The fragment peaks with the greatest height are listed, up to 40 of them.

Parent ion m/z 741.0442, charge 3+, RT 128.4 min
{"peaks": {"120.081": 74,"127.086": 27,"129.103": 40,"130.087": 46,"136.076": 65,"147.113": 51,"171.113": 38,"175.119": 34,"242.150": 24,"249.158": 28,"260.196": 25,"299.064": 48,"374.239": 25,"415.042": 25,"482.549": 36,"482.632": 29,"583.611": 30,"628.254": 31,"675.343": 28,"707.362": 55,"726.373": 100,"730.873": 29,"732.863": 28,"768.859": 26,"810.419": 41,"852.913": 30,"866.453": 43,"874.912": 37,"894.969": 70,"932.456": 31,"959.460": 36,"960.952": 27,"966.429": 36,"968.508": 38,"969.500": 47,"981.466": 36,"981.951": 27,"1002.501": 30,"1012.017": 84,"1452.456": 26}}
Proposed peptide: TPSFGISAPQVSIPDVNVNLK, carrying a calcium ion in place of two protons (+37.947 Da) at an undetermined site (prob. 0.40)
Peak assignments:
m/z 120.08: imm F
m/z 129.10: y1-H2O
m/z 130.09: y1-NH3
m/z 147.11: y1
m/z 171.11: a2
m/z 260.20: y2
m/z 374.24: y3
m/z 707.36: y20(3+)
m/z 730.87: y13(2+)
m/z 866.45: y16(2+)
m/z 894.97: y17(2+)
m/z 968.51: y18(2+)
m/z 1012.02: y19(2+)

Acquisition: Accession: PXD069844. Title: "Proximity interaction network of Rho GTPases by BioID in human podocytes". The sample originates from Homo sapiens. Sample conditions: material: immortalized podocytes, streptavidin pulldown; treatment: BioID bait Rac1; genotype: nucleotide-free mutant. Proteolysis: trypsin. Mass spectrometer used: Orbitrap Fusion.